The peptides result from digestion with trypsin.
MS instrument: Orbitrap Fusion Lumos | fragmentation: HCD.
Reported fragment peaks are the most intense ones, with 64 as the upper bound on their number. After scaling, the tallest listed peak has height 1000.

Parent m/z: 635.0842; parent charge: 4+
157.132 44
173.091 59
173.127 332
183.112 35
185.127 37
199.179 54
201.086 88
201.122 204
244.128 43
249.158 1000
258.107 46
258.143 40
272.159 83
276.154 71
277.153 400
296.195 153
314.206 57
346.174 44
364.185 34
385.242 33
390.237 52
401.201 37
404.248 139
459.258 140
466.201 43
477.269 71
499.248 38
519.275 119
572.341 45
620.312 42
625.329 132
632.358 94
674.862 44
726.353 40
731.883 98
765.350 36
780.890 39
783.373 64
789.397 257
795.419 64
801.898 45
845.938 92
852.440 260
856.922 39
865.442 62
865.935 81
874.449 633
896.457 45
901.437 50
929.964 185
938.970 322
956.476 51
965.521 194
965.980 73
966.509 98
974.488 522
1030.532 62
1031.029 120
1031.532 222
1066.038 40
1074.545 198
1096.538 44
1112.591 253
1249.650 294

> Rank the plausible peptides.
* YIISLAEGLDNVHFLGYLDKEK (near certain)

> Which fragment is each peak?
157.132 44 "int(LA-28)"
173.091 59 "int(AE-28)"
173.127 332 "int(IS-28)"
183.112 35 "int(IS-18)"
185.127 37 "int(LA)"
199.179 54 "n/a"
201.086 88 "int(AE)"
201.122 204 "int(IS)"
244.128 43 "int(DK)"
249.158 1000 "a2"
258.107 46 "int(AEG)"
258.143 40 "y2-18"
272.159 83 "int(SLA)"
276.154 71 "y2"
277.153 400 "b2"
296.195 153 "int(IIS-18)"
314.206 57 "int(IIS)"
346.174 44 "n/a"
364.185 34 "n/a"
385.242 33 "int(ISLA)"
390.237 52 "b3"
401.201 37 "int(SLAE)"
404.248 139 "y3"
459.258 140 "b4-18"
466.201 43 "int(DNVH)"
477.269 71 "b4"
499.248 38 "n/a"
519.275 119 "y4"
572.341 45 "b5-18"
620.312 42 "n/a"
625.329 132 "y10^2"
632.358 94 "y5"
674.862 44 "y11^2"
726.353 40 "n/a"
731.883 98 "y12^2"
765.350 36 "n/a"
780.890 39 "y13-17^2"
783.373 64 "n/a"
789.397 257 "y13^2"
795.419 64 "y6"
801.898 45 "n/a"
845.938 92 "y14^2"
852.440 260 "y7"
856.922 39 "n/a"
865.442 62 "y15-18^2"
865.935 81 "y15-17^2"
874.449 633 "y15^2"
896.457 45 "n/a"
901.437 50 "n/a"
929.964 185 "y16-18^2"
938.970 322 "y16^2"
956.476 51 "n/a"
965.521 194 "y8"
965.980 73 "y17-17^2"
966.509 98 "n/a"
974.488 522 "y17^2"
1030.532 62 "n/a"
1031.029 120 "y18^2"
1031.532 222 "y18^2 isotope"
1066.038 40 "y19-17^2"
1074.545 198 "y19^2"
1096.538 44 "n/a"
1112.591 253 "y9"
1249.650 294 "y10"

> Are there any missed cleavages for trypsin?
Missed cleavages: 1; C-terminal to K20.

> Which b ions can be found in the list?
b2, b3 and b4.

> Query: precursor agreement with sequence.
Against the calculated m/z of 635.0876, the error is -5.4 ppm.

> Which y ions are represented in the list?
y2, y3, y4, y5, y6, y7, y8, y9, y10, y11, y12, y13, y14, y15, y16, y17, y18 and y19.